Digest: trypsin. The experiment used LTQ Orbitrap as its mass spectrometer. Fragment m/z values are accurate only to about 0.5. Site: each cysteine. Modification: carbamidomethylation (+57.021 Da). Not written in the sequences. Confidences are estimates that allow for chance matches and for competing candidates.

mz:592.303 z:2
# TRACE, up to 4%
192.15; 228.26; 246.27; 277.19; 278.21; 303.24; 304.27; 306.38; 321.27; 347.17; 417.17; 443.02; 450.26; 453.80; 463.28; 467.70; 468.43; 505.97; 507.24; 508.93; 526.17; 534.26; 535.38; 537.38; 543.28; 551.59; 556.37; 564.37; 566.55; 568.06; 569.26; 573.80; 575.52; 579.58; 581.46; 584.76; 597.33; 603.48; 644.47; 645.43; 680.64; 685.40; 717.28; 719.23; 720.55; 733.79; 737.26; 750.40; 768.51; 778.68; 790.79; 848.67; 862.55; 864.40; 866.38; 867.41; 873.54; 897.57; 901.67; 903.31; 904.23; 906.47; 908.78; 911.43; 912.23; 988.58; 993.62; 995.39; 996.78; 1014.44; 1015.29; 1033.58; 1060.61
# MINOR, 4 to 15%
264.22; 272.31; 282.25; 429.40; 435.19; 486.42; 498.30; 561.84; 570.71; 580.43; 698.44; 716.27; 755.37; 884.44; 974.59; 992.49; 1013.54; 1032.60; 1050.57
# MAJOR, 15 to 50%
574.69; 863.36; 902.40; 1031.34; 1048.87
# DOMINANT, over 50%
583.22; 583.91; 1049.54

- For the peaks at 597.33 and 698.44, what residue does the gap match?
  The gap is 101.11, which matches threonine (T), residue mass 101.05.

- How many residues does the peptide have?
  10 residues.

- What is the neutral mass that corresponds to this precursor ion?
  Take the m/z, subtract 1.00728, multiply what remains by 2, and you get 1182.591 Da.

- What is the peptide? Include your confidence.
  K(+6)GEFETGFEK(+6) - 0.99

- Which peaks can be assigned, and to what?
  y2 +EK(+6)	282.25
y3 +F	429.40
y4 +G	486.42
y6 +ET	716.27
y7 +F	863.36
y8 +E	992.49
y9 +G	1049.54
b2 +K(+6)G	192.15
b3 +E	321.27
b5 +FE	597.33
b6 +T	698.44
b7 +G	755.37
b8 +F	902.40
b9 +E	1031.34
y2-H2O	264.22
y8-H2O	974.59
b3-H2O	303.24
b3-NH3	304.27
b4-H2O	450.26
b5-NH3	580.43
b8-H2O	884.44
b9-H2O	1013.54
parent-H2O^2+	583.22
b5-NH3 M+1	581.46
y6 M+1	717.28
y7 M+1	864.40
b8 M+1	903.31
y8 M+1	993.62
y9 M+1	1050.57

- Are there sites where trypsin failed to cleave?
  None.

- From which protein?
  Eukaryotic peptide chain release factor GTP-binding subunit ERF3B (Gspt2, Q149F3), residues 320 to 329 (not unique: other genes encoding it, 1).